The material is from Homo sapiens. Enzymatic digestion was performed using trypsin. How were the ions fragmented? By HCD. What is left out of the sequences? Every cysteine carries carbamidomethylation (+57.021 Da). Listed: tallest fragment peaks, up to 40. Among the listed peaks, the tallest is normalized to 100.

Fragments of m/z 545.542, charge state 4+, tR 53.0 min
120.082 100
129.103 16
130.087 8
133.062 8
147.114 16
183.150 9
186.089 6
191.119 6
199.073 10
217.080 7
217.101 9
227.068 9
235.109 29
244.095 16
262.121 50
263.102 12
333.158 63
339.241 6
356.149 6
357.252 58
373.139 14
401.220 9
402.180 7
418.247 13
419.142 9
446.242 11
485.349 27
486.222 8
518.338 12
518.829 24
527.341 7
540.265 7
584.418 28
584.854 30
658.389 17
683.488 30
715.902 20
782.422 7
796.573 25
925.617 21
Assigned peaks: imm F (120.082); y1-H2O (129.103); y1-NH3 (130.087); y1 (147.114); internal NA (186.089); internal DQ (244.095); b2 (262.121); b3 (333.158); y3-H2O (339.241); y3 (357.252); internal DQE (373.139); a4 (418.247); internal SSED (419.142); b4 (446.242); y4 (485.349); internal DQEL (486.222); y9-H2O++ (518.338); y9-NH3++ (518.829); y9++ (527.341); y5 (584.418); y10++ (584.854); y11++ (658.389); y6 (683.488); y12++ (715.902); y7 (796.573); y8 (925.617)
Peptide candidates: {"FNAISSEDFDQELVVKPIK": 0.99}
Modifications: none; Explained intensity: 82%; Neutral mass: 2178.139 Da; Stretches of unproven order: F1-N2, S5-E7, P17-I18